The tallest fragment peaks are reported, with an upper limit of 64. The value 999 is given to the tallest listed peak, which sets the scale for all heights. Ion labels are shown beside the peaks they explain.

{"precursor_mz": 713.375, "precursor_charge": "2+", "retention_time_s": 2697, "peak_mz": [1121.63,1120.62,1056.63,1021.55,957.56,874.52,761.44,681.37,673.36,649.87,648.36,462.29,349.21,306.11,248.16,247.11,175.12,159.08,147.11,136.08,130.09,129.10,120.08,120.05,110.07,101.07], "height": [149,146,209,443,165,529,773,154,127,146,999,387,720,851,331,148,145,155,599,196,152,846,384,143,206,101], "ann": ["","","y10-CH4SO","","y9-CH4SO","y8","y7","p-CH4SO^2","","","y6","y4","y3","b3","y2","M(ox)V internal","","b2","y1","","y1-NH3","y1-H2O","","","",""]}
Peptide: TGM(ox)VM(ox)ILGEITTK
Probability correct: 0.99
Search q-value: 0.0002; Protein match: S-adenosylmethionine synthase (metK, Q54F07); Location: 48-60; Order not shown by the fragments: T1-G2, V4-M5, G8-E9

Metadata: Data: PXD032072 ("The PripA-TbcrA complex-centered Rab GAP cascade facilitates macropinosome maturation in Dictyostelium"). This sample is of Dictyostelium discoideum origin. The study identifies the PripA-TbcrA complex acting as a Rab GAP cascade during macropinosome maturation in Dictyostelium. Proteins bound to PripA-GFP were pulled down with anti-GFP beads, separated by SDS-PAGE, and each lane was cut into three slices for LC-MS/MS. Cleaved with trypsin. The instrument was Q Exactive, and the fragmentation method was HCD.